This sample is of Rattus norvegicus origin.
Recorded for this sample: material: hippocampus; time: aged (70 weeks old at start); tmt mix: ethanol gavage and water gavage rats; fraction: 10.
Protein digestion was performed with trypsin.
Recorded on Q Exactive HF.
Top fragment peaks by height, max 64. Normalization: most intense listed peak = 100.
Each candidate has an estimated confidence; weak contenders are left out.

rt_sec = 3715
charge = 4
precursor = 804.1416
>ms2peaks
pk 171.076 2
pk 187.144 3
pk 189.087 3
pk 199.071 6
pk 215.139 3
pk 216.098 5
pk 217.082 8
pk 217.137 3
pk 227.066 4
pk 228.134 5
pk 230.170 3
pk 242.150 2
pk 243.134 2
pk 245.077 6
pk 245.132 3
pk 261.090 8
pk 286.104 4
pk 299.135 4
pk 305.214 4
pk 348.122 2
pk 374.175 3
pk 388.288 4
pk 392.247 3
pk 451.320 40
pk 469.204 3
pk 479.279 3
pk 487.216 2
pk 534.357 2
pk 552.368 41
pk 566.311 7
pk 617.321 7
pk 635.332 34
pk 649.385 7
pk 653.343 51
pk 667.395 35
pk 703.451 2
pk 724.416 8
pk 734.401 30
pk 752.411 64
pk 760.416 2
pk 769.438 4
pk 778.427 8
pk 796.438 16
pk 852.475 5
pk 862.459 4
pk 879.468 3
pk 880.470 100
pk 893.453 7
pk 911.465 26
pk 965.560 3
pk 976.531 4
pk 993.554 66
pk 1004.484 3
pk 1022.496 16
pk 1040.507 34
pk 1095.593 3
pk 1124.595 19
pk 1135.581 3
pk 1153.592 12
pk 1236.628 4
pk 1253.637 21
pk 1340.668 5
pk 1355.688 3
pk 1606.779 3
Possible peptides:
  (tmtpro)-SSSSVQLMESSESTNTTIEDEDTK(tmtpro)	secure, 99%
Share of listed intensity explained: 94%
Cleavages seen: 18 of 23
Source protein: calcium/calmodulin-dependent protein kinase (Camk2a, A0A8I6AKH1)
Protein positions: 332-355
Measured neutral mass: 3212.537 Da
Stretches of unproven order: S11-N15
Peaks accounted for: 451.320 (y1) | 552.368 (y2) | 667.395 (y3) | 796.438 (y4) | 911.465 (y5) | 1040.507 (y6) | 1153.592 (y7) | 1355.688 (y9) | 392.247 (b1) | 479.279 (b2) | 566.311 (b3) | 653.343 (b4) | 752.411 (b5) | 880.470 (b6) | 993.554 (b7) | 1124.595 (b8) | 1253.637 (b9) | 1340.668 (b10) | 534.357 (y2-H2O) | 649.385 (y3-H2O) | 778.427 (y4-H2O) | 893.453 (y5-H2O) | 1022.496 (y6-H2O) | 1135.581 (y7-H2O) | 635.332 (b4-H2O) | 734.401 (b5-H2O) | 862.459 (b6-H2O) | 976.531 (b7-NH3) | 724.416 (a5) | 852.475 (a6) | 965.560 (a7) | 171.076 (ST-H2O internal) | 187.144 (TI-CO internal) | 189.087 (ST internal) | 199.071 (ES-H2O internal) | 215.139 (TI internal) | 216.098 (TN internal) | 217.082 (ES internal) | 217.137 (LM-CO internal) | 227.066 (ED-H2O internal) | 228.134 (VQ internal) | 242.150 (QL internal) | 243.134 (IE internal) | 245.077 (ED internal) | 245.132 (LM internal) | 261.090 (ME internal) | 348.122 (MES internal) | 374.175 (LME internal) | 305.214 (whole tag)